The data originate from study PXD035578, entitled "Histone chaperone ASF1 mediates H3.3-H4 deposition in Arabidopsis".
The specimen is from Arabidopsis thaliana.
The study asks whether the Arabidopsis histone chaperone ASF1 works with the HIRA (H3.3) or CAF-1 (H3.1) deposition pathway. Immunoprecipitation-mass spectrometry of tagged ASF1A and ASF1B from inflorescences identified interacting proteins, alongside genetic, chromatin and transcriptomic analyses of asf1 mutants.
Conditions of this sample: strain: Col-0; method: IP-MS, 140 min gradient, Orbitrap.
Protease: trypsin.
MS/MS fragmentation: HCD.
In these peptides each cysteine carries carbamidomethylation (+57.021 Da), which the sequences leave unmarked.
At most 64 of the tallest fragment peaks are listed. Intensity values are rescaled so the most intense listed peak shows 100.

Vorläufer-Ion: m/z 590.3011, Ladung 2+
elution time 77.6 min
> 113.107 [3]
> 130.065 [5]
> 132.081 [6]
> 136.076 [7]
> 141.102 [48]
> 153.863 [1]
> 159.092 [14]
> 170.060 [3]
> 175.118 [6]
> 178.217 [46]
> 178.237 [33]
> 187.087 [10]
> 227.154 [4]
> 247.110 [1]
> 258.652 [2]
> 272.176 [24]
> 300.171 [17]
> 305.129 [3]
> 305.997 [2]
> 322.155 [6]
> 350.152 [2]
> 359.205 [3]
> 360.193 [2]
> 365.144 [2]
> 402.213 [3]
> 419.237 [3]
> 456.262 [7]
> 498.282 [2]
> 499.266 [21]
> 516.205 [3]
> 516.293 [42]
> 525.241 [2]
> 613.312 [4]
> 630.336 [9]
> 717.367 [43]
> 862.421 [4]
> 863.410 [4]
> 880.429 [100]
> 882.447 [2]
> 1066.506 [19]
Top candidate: IWYSNPPFR
Match confidence: almost certain
Elemental formula: C58H78N14O13; Calculated mass: 1178.5873 Da; Precursor error: +0.3 ppm; Share of listed intensity explained: 65%; Bonds covered: 7 of 8
Peak assignments:
136.076 → imm. Y
159.092 → imm. W
175.118 → y1
258.652 → y4^2
272.176 → a2
300.171 → b2
322.155 → WY-CO internal
350.152 → WY internal
365.144 → YSN internal
402.213 → y3-NH3
419.237 → y3
498.282 → y4-H2O
499.266 → y4-NH3
516.293 → y4
525.241 → y8-NH3^2
613.312 → y5-NH3
630.336 → y5
717.367 → y6
862.421 → y7-H2O
863.410 → y7-NH3
880.429 → y7
1066.506 → y8